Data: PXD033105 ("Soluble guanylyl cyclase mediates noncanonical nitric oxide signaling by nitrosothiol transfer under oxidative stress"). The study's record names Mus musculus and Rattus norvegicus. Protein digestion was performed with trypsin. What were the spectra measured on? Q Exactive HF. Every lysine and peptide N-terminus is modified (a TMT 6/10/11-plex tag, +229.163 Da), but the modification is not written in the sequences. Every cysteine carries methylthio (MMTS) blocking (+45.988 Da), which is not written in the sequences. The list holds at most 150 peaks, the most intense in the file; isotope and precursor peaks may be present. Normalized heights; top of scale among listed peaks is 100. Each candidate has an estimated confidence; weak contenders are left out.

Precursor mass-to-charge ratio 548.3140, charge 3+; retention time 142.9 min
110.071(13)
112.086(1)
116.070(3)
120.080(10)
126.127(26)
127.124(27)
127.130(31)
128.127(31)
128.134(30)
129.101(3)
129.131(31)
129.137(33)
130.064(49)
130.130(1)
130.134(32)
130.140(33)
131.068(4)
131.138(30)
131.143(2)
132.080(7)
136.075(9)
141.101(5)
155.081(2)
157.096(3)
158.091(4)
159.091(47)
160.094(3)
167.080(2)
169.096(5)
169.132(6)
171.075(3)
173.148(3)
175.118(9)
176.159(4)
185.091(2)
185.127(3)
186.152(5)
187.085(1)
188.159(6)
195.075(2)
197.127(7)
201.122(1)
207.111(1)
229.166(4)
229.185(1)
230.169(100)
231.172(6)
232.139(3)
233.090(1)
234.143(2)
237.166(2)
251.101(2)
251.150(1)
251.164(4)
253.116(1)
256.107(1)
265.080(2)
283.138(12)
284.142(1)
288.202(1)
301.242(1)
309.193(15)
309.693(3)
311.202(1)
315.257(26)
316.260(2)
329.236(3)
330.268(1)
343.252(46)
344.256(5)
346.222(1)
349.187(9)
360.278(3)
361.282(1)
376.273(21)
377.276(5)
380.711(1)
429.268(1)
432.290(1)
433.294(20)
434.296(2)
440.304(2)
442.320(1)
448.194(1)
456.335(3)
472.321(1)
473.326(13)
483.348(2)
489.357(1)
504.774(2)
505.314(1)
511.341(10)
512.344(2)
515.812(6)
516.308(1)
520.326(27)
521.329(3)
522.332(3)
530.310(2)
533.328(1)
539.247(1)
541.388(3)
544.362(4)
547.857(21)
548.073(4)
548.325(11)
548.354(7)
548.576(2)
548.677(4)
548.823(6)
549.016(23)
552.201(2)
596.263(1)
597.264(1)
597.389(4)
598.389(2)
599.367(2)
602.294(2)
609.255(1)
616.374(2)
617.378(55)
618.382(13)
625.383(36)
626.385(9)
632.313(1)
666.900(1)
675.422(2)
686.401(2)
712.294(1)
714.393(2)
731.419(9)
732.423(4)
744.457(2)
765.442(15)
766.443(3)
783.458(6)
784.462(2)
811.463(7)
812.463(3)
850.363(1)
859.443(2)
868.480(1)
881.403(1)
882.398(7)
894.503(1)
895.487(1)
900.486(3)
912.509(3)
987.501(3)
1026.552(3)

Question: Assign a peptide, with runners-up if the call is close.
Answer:
1. IPANWTNPSGK | 99%

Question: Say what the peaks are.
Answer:
mz,ion
230.17,intact tag
617.38,y4+
159.09,imm W
343.25,b1+
625.38,b4+
129.14,reporter ion
130.14,reporter ion
130.13,reporter ion
128.13,reporter ion
127.13,reporter ion
129.13,reporter ion
131.14,reporter ion
128.13,reporter ion
520.33,y3+
127.12,reporter ion
126.13,reporter ion
315.26,a1+
376.27,y1+
433.29,y2+
309.19,y4++
618.38,y4+ isotope
283.14,int PAN
511.34,b3+
626.39,b4+ isotope
731.42,y5+
811.46,b5+
231.17,intact tag isotope
141.10,int PA-CO
344.26,b1+ isotope
169.10,int PA
377.28,y1+ isotope
597.39,a4+
732.42,y5+ isotope
912.51,b6+
521.33,y3+ isotope
157.10,int PS-CO
309.69,y4++ isotope
160.09,imm W isotope
1026.55,b7+
812.46,b5+ isotope
599.37,y4-H2O+
434.30,y2+ isotope
185.09,int PS
440.30,b2+
598.39,a4+ isotope
316.26,a1+ isotope
167.08,int PS-H2O
714.39,y5-NH3+
512.34,b3+ isotope
483.35,a3+
131.14,reporter ion
130.13,reporter ion
894.50,b6-H2O+
895.49,b6-NH3+
284.14,int PAN isotope

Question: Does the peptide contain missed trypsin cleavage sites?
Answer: None.